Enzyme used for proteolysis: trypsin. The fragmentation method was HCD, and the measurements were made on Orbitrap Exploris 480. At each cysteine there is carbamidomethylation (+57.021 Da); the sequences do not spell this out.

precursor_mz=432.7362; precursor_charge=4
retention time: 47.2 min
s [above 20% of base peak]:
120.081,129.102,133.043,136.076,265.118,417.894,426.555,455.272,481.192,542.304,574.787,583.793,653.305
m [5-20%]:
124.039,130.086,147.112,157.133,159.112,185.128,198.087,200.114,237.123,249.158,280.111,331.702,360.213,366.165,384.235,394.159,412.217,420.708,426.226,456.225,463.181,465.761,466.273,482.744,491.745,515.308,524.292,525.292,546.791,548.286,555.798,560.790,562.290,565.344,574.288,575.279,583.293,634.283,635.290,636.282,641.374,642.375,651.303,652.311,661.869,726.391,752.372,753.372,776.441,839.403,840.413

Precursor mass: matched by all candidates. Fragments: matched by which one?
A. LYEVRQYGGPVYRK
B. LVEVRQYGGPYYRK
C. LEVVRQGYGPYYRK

A, namely LYEVRQYGGPVYRK.

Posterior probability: 99%
Fragment ions: 129.10 = y1-H2O; 130.09 = y1-NH3; 136.08 = imm Y; 147.11 = y1; 249.16 = a2; 331.70 = y5 2+; 360.21 = y6 2+; 384.24 = internal VRQ; 466.27 = y3; 548.29 = internal YEVR; 565.34 = y4; 661.87 = y11 2+; 726.39 = y12 2+; 776.44 = y7